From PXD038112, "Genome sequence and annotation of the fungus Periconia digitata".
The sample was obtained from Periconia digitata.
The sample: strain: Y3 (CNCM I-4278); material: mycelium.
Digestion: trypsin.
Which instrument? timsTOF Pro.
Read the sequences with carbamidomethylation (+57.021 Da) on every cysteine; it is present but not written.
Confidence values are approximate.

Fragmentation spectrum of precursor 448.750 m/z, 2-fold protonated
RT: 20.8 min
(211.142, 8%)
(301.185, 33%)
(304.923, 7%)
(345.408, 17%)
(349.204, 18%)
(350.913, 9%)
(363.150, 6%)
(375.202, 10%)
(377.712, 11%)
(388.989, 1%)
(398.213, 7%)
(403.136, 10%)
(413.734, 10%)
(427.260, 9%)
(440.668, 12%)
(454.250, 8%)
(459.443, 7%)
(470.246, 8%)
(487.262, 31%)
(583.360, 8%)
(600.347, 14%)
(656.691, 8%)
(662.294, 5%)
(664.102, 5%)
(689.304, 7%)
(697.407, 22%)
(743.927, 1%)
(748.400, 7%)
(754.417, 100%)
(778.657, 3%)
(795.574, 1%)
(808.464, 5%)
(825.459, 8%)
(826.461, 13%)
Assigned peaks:
754.42  y7
301.19  y3
487.26  y4
697.41  y6
349.20  y6^2+
600.35  y5
377.71  y7^2+
211.14  int PL
825.46  y8
470.25  y4-NH3
Call: AAGPLWPGK (confidence 99%)
Modified residues: none; Monoisotopic mass: 895.4916 Da; Bond coverage: 6 of 8; Protein: Trafficking protein particle complex subunit (PDIGIT_LOCUS14162, A0A9W4USE0); Taxon: Periconia digitata; Residues whose order the peaks leave open: P7-K9